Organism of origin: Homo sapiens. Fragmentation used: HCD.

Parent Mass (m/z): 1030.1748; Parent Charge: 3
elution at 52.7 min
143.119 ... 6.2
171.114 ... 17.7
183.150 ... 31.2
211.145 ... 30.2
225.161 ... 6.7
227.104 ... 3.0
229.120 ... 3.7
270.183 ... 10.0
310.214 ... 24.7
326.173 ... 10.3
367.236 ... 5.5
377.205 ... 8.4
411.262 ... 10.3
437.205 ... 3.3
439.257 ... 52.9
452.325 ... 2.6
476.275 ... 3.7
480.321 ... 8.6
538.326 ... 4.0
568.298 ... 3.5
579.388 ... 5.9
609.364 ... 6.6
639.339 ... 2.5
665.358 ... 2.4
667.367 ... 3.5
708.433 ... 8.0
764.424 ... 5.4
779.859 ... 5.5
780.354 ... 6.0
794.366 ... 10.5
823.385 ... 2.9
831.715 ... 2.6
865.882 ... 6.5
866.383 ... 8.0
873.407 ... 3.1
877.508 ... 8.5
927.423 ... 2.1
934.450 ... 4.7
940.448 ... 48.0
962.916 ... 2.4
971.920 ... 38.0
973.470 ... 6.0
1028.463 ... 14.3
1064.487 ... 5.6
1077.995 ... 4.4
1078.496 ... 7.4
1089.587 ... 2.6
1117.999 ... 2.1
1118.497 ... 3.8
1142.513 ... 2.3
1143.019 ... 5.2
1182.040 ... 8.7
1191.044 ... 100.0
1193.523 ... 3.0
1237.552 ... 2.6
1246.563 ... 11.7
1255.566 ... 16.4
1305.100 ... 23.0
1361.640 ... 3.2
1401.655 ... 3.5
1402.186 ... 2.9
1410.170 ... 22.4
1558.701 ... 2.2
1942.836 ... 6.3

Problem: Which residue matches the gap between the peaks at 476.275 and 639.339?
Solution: The two peaks differ by 163.064; this matches tyrosine (Y), residue mass 163.063.

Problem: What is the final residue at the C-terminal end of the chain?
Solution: That is lysine (K).

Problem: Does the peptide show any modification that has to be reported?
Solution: Yes, as follows: carbamidomethylation on C21.

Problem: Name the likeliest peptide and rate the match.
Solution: GLVPIVEPEVIPDGDHDLEHC[Carbamidomethyl]QYVTEK
Conf.: almost certain, 99%

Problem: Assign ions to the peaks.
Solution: 143.12 -> a2 | 171.11 -> b2 | 183.15 -> internal-PI-CO | 211.15 -> internal-PI | 227.10 -> internal-EP | 229.12 -> internal-VE | 270.18 -> b3 | 310.21 -> internal-LVP | 326.17 -> internal-VEP | 367.24 -> b4 | 377.21 -> y3 | 439.26 -> internal-PIVE | 452.33 -> a5 | 476.28 -> y4 | 480.32 -> b5 | 579.39 -> b6 | 639.34 -> y5 | 665.36 -> internal-PIVEPE | 708.43 -> b7 | 779.86 -> y12++ | 780.35 -> y12++ isotope | 865.88 -> y14++ | 866.38 -> y14++ isotope | 927.42 -> y7 | 940.45 -> y24+++ | 962.92 -> y16-H2O++ | 971.92 -> y16++ | 973.47 -> y25+++ | 1028.46 -> y17++ | 1064.49 -> y8 | 1078.00 -> y18++ | 1078.50 -> y18++ isotope | 1142.51 -> y19++ | 1143.02 -> y19++ isotope | 1182.04 -> y20-H2O++ | 1191.04 -> y20++ | 1193.52 -> y9 | 1246.56 -> y21-H2O++ | 1255.57 -> y21++ | 1305.10 -> y22++ | 1361.64 -> y23++ | 1401.66 -> y24-NH3++ | 1410.17 -> y24++ | 1558.70 -> y12 | 1942.84 -> y16